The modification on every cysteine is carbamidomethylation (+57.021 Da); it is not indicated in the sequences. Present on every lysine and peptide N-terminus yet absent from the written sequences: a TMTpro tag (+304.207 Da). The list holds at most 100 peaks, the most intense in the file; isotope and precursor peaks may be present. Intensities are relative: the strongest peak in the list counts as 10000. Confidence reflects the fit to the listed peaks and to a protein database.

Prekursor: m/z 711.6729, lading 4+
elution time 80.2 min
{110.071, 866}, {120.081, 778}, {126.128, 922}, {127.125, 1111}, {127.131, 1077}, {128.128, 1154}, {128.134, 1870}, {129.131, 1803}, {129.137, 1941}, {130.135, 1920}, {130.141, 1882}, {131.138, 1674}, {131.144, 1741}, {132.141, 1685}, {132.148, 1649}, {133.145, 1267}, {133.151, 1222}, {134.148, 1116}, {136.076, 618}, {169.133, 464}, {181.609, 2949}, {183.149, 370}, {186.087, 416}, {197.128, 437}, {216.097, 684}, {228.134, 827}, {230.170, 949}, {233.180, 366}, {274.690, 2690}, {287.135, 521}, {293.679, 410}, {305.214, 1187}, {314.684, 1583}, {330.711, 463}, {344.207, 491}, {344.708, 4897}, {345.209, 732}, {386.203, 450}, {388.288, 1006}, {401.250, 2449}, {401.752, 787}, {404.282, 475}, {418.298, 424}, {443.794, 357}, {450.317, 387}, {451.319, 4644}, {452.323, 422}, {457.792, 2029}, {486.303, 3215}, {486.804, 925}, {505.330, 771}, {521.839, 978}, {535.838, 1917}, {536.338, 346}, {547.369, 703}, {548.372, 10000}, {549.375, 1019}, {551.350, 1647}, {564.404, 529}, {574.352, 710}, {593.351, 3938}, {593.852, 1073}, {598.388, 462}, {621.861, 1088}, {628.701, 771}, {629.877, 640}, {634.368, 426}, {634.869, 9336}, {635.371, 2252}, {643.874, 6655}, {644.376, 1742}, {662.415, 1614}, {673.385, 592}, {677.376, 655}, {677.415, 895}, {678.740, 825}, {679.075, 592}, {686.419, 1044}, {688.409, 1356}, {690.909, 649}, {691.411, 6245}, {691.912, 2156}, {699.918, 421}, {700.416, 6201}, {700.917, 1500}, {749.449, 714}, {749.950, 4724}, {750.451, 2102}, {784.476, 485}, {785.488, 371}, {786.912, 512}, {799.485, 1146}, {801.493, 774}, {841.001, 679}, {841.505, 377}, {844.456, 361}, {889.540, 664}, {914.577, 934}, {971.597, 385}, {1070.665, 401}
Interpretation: VFHLLGVDTLVVTNAAGGLNPK
Reliability: 0.99
Modifications: only the fixed ones
Theoretical neutral mass: 2842.6566 Da
Intensity explained: 83%
Bond coverage: 16 of 21
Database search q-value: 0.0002
Protein's organism: Homo sapiens
Assignments: y1 451.319, y2 548.372, y2^2+ 274.690, y3 662.415, y6 889.540, y11^2+ 673.385, b1 404.282, b2 551.350, b3 688.409, b3^2+ 344.708, b4 801.493, b4^2+ 401.250, b5 914.577, b5^2+ 457.792, b6 971.597, b6^2+ 486.303, b7 1070.665, b7^2+ 535.838, b8^2+ 593.351, b9^2+ 643.874, b10^2+ 700.416, b11^2+ 749.950, b12^2+ 799.485, b9-H2O^2+ 634.869, b10-H2O^2+ 691.411, b13-H2O^2+ 841.001, internal NA 186.087, internal TN 216.097, internal LN 228.134, internal TNA 287.135, internal VTNA 386.203, immonium H 110.071, immonium F 120.081, cleaved tag 305.214, reporter ion 126.128, reporter ion 127.125, reporter ion 127.131, reporter ion 128.128, reporter ion 128.134, reporter ion 129.131, reporter ion 129.137, reporter ion 130.135, reporter ion 130.141, reporter ion 131.138, reporter ion 131.144, reporter ion 132.141, reporter ion 132.148, reporter ion 133.145, reporter ion 133.151, reporter ion 134.148, b3^2+ isotope 345.209, b4^2+ isotope 401.752, y1 isotope 452.323, b6^2+ isotope 486.804, b7^2+ isotope 536.338, y2 isotope 549.375, b8^2+ isotope 593.852, b9-H2O^2+ isotope 635.371, b9^2+ isotope 644.376, b10-H2O^2+ isotope 691.912, b10^2+ isotope 700.917, b11^2+ isotope 750.451, b13-H2O^2+ isotope 841.505

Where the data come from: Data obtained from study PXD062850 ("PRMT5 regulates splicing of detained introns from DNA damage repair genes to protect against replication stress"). Sampled organism(s): Homo sapiens. The study asks why Merkel cell carcinoma cells are sensitive to PRMT5 inhibition. Cells were treated with a PRMT5 inhibitor for 4, 8 or 12 days and profiled by multiplexed TMT proteomics, alongside CRISPR screening and transcriptome analysis of detained intron splicing. Experimental condition: material: Merkel cell carcinoma cells. Proteins were proteolysed with trypsin. Instrument = Orbitrap Eclipse; fragmentation = HCD.